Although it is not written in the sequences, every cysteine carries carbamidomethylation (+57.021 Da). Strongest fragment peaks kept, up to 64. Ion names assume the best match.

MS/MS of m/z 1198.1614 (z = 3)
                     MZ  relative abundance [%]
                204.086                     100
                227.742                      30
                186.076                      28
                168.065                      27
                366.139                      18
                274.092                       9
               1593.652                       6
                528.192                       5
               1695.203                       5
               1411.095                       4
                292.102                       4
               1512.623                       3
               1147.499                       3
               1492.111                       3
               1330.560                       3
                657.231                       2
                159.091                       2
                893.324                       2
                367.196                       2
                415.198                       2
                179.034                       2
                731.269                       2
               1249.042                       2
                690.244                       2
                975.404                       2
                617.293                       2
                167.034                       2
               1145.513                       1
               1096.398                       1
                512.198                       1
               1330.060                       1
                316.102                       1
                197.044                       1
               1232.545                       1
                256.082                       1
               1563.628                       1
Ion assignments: 367.196 = y3 | 617.293 = y5 | 975.404 = y8 | 1145.513 = y10 | 1232.545 = y11 | 1563.628 = y14 | 415.198 = b3 | 168.065 = HexNAc-2H2O oxonium | 186.076 = HexNAc-H2O oxonium | 204.086 = HexNAc oxonium | 366.139 = HexHexNAc oxonium | 528.192 = Hex2HexNAc oxonium | 1147.499 = Y1^2 | 1249.042 = Y2^2 | 1330.060 = Y3^2 | 1411.095 = Y4^2 | 1492.111 = Y5^2 | 159.091 = immonium W | 1330.560 = Y3^2 M+1
Top hit: LDWLGNCSGLNDESYGYK carrying about 1502 Da of N-glycan of unsettled composition
Confidence: 90%
Alternative assignments: none
Observed mass: 3591.462 Da

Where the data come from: Proteins were digested with trypsin. These are HCD spectra.